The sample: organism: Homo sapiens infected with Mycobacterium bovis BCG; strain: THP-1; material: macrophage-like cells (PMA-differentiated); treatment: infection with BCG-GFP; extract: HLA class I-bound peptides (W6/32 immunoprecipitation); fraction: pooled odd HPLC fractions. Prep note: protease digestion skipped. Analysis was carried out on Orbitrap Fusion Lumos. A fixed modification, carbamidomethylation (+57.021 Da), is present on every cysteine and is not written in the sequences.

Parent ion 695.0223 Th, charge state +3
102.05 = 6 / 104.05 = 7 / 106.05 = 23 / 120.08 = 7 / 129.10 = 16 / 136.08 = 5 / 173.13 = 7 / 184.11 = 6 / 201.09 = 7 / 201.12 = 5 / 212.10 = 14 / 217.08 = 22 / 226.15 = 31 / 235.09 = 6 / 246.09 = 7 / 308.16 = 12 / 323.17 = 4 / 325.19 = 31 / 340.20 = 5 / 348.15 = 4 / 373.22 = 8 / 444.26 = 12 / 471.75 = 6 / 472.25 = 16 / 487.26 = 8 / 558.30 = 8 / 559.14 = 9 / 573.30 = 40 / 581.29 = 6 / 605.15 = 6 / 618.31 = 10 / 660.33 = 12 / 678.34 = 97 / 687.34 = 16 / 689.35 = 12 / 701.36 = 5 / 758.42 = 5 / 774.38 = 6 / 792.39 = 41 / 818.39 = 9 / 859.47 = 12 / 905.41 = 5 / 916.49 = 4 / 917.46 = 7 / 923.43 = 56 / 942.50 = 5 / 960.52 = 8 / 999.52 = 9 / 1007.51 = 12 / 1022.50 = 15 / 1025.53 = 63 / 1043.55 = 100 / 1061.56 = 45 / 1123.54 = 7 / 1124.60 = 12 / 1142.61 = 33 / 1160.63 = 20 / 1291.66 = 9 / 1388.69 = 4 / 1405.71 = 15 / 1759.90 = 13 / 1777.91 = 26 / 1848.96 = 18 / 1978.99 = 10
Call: NPLFKSATTTVMNPKFAES
Certainty: secure
Not ruled out: none found
PTMs: none | Formula: C93H147N23O29S | Explained intensity: 81% | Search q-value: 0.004 | Source protein: Integrin beta-2 (ITGB2, P05107) | Residues: 751-769 | Precursor neutral mass: 2082.045 Da | Residues whose order the peaks leave open: N1-P2, K5-A7, K15-F16
Assignments: y1 (106.05), y2 (235.09), y5 (581.29), y6 (678.34), y7 (792.39), y8 (923.43), y9 (1022.50), y10 (1123.54), b2 (212.10), b3 (325.19), b4 (472.25), b7 (758.42), b8 (859.47), b9 (960.52), b10 (1061.56), b11 (1160.63), b12 (1291.66), b13 (1405.71), b16 (1777.91), b17 (1848.96), y2-H2O (217.08), y6-H2O (660.33), y7-H2O (774.38), y8-H2O (905.41), b3-NH3 (308.16), b9-H2O (942.50), b9-H2O^2+ (471.75), b10-H2O (1043.55), b11-H2O (1142.61), b13-NH3 (1388.69), b16-H2O (1759.90), a2 (184.11), a4 (444.26), p-NH3^3+ (689.35), internal-TV-CO (173.13), internal-AE (201.09), internal-TV (201.12), internal-PK (226.15), internal-MN (246.09), internal-NPK (340.20), internal-FAE (348.15), internal-PKF (373.22), internal-NPKF (487.26), internal-PKFAE (573.30), imm E (102.05), imm M (104.05), imm F (120.08)